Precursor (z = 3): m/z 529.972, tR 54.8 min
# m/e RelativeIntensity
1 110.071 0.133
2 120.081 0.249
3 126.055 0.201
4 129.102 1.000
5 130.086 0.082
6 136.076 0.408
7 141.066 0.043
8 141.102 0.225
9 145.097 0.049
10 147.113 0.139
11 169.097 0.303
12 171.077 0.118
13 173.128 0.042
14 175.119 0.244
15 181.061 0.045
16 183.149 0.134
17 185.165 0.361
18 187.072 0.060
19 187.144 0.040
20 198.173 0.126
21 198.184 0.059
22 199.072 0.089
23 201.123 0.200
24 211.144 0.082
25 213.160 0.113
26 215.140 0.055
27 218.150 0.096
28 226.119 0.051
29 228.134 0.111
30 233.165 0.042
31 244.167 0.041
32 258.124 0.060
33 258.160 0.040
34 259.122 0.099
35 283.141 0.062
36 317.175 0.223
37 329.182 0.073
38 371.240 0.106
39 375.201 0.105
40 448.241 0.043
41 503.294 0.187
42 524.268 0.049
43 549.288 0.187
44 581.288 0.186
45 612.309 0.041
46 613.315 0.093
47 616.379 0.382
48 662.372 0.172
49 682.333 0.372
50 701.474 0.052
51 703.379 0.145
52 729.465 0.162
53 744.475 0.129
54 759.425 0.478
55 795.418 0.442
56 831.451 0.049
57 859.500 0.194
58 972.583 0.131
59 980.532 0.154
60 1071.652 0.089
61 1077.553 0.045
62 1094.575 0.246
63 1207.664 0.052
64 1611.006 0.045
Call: VIPALNGKLTGMAFR (99%)
Formula: C72H122N20O18S
Explained intensity: 26%
Precursor neutral mass: 1586.894 Da
Fragment annotation: 175.12 (y1+), 524.27 (y4+), 581.29 (y5+), 682.33 (y6+), 795.42 (y7+), 980.53 (y9+), 1094.58 (y10+), 1207.66 (y11+), 213.16 (b2+), 1077.55 (y10-NH3+), 185.17 (a2+), 120.08 (F immonium)

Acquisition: Biological source: Schistosoma mansoni. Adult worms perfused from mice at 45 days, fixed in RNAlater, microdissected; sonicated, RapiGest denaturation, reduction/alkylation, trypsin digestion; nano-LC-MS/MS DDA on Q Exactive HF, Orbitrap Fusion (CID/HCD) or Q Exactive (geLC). Sample conditions: material: esophageal fragment; time: adult, 45 days after mouse infection. Enzyme: trypsin.